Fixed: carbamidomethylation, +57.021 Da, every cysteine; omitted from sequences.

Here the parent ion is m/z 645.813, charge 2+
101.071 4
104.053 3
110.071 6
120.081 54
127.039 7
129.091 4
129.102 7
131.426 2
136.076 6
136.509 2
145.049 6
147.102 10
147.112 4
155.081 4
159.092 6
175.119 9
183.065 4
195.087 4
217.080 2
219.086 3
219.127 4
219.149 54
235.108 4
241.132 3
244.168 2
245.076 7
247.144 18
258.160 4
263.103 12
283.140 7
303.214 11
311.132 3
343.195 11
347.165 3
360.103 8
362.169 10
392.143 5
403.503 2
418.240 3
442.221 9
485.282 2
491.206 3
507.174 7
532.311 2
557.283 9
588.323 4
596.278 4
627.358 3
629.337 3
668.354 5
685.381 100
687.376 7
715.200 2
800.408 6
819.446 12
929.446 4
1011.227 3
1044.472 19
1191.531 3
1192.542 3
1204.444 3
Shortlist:
1) VFDEDPGMRPK [99%]
PTMs: none; Molecular formula: C56H87N15O18S; Backbone bonds with an ion: 8 of 10; Measured neutral mass: 1289.611 Da
Fragment annotation: 104.053 = immonium M, 120.081 = immonium F, 129.102 = y1-H2O+, 147.112 = y1+, 155.081 = int PG, 217.080 = int DE-CO, 219.149 = a2+, 235.108 = int FD-CO, 244.168 = y2+, 245.076 = int DE, 247.144 = b2+, 263.103 = int FD, 343.195 = y6++, 360.103 = int DED, 362.169 = b3+, 392.143 = int FDE, 442.221 = int PGMR, 491.206 = b4+, 588.323 = y5+, 596.278 = y10++, 668.354 = y6-NH3+, 685.381 = y6+, 800.408 = y7+, 929.446 = y8+, 1044.472 = y9+, 1191.531 = y10+, 1192.542 = y10+ iso1

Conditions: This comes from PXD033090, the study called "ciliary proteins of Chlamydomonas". Biological source: Chlamydomonas reinhardtii. Recorded for this sample: strain: 21gr (CC-1690, mt+); genotype: wild type; material: cilia. Digestion: trypsin. Instrument: Q Exactive HF, HCD.